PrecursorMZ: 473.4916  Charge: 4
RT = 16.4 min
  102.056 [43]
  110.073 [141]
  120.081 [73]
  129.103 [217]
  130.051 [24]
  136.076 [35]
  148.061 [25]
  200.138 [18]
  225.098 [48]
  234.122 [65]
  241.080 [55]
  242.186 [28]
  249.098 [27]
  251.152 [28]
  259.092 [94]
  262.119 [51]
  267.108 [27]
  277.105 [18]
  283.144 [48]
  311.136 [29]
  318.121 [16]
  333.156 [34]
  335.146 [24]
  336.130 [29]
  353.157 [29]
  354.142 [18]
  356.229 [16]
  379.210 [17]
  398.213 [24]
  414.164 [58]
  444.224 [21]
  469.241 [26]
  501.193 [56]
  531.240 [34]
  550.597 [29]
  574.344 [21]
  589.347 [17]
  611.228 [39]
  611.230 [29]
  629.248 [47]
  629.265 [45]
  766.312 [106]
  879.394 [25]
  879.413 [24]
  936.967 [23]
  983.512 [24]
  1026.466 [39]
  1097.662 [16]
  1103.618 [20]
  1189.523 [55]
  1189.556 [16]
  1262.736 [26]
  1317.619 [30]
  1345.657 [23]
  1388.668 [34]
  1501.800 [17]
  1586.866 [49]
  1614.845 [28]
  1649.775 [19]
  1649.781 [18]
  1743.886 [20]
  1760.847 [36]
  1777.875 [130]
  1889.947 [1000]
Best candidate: LKNFAKYFLHQSHEE
ID confidence: almost certain
Elemental formula: C88H127N23O24
Theoretical neutral mass: 1889.9424 Da
Precursor error: -2.7 ppm
Explained intensity: 43%
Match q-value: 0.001
Neutral mass: 1889.937 Da
Order not fixed by the main ion series: none
Peak annotations: E immonium (102.056), H immonium (110.073), F immonium (120.081), y1-H2O (130.051), Y immonium (136.076), y1 (148.061), b2 (242.186), y2-H2O (259.092), y2 (277.105), int. NFA (333.156), int. HQS-H2O (335.146), int. SHE-H2O (336.130), int. HQS (353.157), int. SHE (354.142), b3 (356.229), int. LHQ (379.210), int. FLH (398.213), y3 (414.164), precursor-NH3(4+) (469.241), y4 (501.193), y13(3+) (550.597), b5 (574.344), y5-H2O (611.230), y5 (629.248), y6 (766.312), y7 (879.394), y8 (1026.466), y9 (1189.523), y10 (1317.619), y11 (1388.668), a13 (1586.866), b13 (1614.845), y13 (1649.775), b14 (1743.886), y14-NH3 (1760.847), y14 (1777.875)

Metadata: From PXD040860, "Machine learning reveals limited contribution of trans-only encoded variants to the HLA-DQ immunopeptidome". Organism: Homo sapiens. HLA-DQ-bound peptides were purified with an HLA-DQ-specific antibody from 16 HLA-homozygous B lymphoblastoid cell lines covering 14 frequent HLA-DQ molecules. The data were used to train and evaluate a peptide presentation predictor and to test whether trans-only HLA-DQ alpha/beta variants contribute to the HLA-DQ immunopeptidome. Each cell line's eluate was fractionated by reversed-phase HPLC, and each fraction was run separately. No protease was added before measurement. Which instrument? TripleTOF 5600.